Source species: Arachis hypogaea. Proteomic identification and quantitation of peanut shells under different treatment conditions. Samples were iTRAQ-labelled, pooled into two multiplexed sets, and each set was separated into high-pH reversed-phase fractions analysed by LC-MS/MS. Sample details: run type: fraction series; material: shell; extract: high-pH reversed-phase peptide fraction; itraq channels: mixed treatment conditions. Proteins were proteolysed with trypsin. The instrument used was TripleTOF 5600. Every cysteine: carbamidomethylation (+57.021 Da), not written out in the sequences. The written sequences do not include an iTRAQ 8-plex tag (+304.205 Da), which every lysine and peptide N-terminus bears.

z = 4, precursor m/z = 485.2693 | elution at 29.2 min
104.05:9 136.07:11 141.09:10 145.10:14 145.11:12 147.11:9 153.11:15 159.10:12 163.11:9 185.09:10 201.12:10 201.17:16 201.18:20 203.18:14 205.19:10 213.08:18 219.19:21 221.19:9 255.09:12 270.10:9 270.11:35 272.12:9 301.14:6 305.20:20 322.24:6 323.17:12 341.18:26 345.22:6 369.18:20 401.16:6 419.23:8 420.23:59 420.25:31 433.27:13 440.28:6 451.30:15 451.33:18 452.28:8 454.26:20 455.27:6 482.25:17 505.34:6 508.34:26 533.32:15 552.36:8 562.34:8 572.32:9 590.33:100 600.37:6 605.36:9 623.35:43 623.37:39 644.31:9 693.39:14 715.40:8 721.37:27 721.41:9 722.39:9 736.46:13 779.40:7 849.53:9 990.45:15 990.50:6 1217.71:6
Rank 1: DLGMPDGVLIN[+0.9840]GK
Reliability: 99%
Modified residues: deamidation on N11
Elemental formula: C71[13C]14H144N20[15N]2O26S
Theoretical neutral mass: 1937.0753 Da
Mass error: -14.0 ppm
Order not shown by the fragments: P5-G7
What each peak is: 451.33 y1, 508.34 y2, 623.37 y3, 736.46 y4, 849.53 y5, 1217.71 y9, 420.23 b1, 533.32 b2, 590.33 b3, 721.37 b4, 990.50 b7, 605.36 y3-H2O, 600.37 y9-H2O^2, 572.32 b3-H2O, 505.34 a2, 562.34 a3, 693.39 a4, 270.11 int(PDG), 272.12 int(DGV), 369.18 int(PDGV), 482.25 int(PDGVL), 104.05 immonium M